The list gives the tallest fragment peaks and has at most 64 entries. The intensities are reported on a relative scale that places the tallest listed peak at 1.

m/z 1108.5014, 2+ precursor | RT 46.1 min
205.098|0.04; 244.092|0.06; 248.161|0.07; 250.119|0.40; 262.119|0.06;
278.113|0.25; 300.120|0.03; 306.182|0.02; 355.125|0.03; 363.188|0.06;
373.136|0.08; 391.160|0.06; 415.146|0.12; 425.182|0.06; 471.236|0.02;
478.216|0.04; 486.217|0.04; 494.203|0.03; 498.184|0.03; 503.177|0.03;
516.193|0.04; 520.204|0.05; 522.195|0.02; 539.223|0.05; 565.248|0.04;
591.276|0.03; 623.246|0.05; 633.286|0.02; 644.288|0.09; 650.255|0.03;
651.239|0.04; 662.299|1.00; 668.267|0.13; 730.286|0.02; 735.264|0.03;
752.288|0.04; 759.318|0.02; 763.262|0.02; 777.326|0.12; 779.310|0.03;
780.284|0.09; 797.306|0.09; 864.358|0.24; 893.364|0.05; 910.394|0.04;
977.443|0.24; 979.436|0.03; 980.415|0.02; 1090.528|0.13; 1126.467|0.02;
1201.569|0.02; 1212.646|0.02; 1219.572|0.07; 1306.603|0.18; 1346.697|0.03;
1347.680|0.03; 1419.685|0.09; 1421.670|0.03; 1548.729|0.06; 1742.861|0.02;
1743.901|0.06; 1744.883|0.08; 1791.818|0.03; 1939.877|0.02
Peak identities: 248.161 [y2 +TK], 363.188 [y3 +D], 478.216 [y4 +D], 565.248 [y5 +S], 662.299 [y6 +P], 777.326 [y7 +D], 864.358 [y8 +S], 977.443 [y9 +L], 1090.528 [y10 +I], 1219.572 [y11 +E], 1306.603 [y12 +S], 1419.685 [y13 +L], 1548.729 [y14 +E], 1791.818 [y16 +NE], 278.113 [b2 +(cam)-GY], 425.182 [b3 +F], 539.223 [b4 +N], 668.267 [b5 +E], 797.306 [b6 +E], 910.394 [b7 +L], 1126.467 [b9 +SE], 644.288 [y6-H2O], 759.318 [y7-H2O], 1201.569 [y11-H2O], 522.195 [b4-NH3], 650.255 [b5-H2O], 651.239 [b5-NH3], 780.284 [b6-NH3], 893.364 [b7-NH3], 1421.670 [b12-H2O], 250.119 [a2], 244.092 [internal NE], 262.119 [internal FN], 300.120 [internal SDP], 355.125 [internal NEE-H2O], 373.136 [internal NEE], 391.160 [internal FNE], 415.146 [internal DPSD], 486.217 [internal NEEL], 516.193 [internal PSDDT], 520.204 [internal FNEE]
Possible identities:
#1 (cam)-GYFNEELSEILSDPSDDTK, probability 40%

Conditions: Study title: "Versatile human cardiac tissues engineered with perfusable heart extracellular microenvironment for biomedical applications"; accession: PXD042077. The sample was sourced from Sus scrofa domesticus. Experimental condition: material: decellularized heart extracellular matrix hydrogel. Enzymatic digestion was performed using trypsin. Tandem mass spectra were obtained on Q Exactive HF by means of HCD fragmentation.